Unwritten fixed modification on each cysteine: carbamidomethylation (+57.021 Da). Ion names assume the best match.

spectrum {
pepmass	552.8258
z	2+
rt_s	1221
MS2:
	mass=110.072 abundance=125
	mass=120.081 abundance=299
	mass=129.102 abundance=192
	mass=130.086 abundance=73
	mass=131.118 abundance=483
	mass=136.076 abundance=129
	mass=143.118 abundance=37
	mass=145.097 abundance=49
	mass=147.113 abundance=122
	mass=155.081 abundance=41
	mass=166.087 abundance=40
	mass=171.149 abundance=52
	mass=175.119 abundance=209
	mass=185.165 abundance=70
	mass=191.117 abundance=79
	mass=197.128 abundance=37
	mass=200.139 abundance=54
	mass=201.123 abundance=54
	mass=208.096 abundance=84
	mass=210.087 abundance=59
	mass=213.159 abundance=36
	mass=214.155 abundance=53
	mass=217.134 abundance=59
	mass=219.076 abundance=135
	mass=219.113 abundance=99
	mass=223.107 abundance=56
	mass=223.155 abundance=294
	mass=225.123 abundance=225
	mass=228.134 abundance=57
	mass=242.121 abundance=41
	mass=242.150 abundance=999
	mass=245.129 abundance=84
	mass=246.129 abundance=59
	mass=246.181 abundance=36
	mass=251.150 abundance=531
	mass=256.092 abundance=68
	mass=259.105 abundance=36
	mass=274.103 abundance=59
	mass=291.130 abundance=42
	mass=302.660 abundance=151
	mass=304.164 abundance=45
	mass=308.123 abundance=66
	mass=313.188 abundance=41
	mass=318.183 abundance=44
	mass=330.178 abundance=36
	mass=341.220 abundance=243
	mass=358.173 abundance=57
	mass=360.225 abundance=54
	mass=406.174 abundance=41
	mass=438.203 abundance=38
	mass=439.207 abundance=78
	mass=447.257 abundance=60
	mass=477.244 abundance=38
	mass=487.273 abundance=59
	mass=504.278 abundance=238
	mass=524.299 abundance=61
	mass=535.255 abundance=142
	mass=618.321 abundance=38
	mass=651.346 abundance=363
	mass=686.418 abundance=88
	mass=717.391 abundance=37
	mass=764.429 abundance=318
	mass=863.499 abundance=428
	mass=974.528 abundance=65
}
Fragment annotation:
ion	m/z
y1	147.113
y2	246.181
y3	360.225
y4	447.257
y5	504.278
y6	651.346
y7	764.429
y8	863.499
b2	242.150
b3	341.220
y1-18	129.102
y1-17	130.086
y9-17	974.528
y9-18^2	487.273
b2-17	225.123
a2	214.155
int. VL-28	185.165
int. QV-28	200.139
int. VL	213.159
int. QV	228.134
int. GSN	259.105
int. LFG	318.183
int. GSNV	358.173
int. FGSN	406.174
imm F	120.081
Possible peptides:
1. LQVLFGSNVK [0.99]
Chemical formula: C51H85N13O14
Monoisotopic mass: 1103.6339 Da
Backbone bonds with an ion: 8 of 9
Order taken from the database: L1-Q2

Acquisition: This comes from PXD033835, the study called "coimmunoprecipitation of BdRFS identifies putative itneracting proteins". The sample is from Brachypodium distachyon. The sample: material: leaf; health: healthy; extract: co-immunoprecipitation eluate, in-gel trypsin digest. Peptides were produced with trypsin as the protease. Data were collected with HCD fragmentation on Q Exactive HF.